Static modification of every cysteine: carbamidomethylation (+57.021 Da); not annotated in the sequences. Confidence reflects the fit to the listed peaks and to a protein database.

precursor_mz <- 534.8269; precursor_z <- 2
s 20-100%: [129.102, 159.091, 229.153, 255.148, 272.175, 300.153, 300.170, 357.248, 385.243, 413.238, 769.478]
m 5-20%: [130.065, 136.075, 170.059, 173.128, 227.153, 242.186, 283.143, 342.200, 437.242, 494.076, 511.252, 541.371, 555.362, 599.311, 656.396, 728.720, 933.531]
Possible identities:
- WLIDAIKPI | high, 99%
PTMs: none | Calculated mass: 1067.6379 Da | Explained intensity: 71% | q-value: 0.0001 | Source protein: Conserved MCE-associated protein (MSMEI_5733, I7G956) | Residues: 153-161 | Order not fixed by the main ion series: W1-L2, P8-I9
Peak labels: a2 at 272.18, b2 at 300.17, y2 at 229.15, internal-IDA at 300.15, immonium W at 159.09, internal-LIDA at 413.24, y7 at 769.48, y3 at 357.25, y7^2 at 385.24, y5 at 541.37, y6 at 656.40, internal-IK at 242.19, y4-NH3^2 at 227.15, b5 at 599.31, internal-LID at 342.20

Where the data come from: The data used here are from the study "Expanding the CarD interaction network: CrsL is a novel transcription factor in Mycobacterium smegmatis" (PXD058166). The sample under study is from Mycolicibacterium smegmatis. The sample: material: cells; genotype: ApeB-FLAG; treatment: anhydrotetracycline induction; dose: 10 ng/mL anhydrotetracycline; time: stationary phase (24 h); medium: Middlebrook 7H9 with 0.2% glycerol and 0.05% Tween 80; extract: anti-FLAG immunoprecipitation eluate. The peptides come from proteins digested with trypsin. Setup: Orbitrap Fusion Lumos, HCD.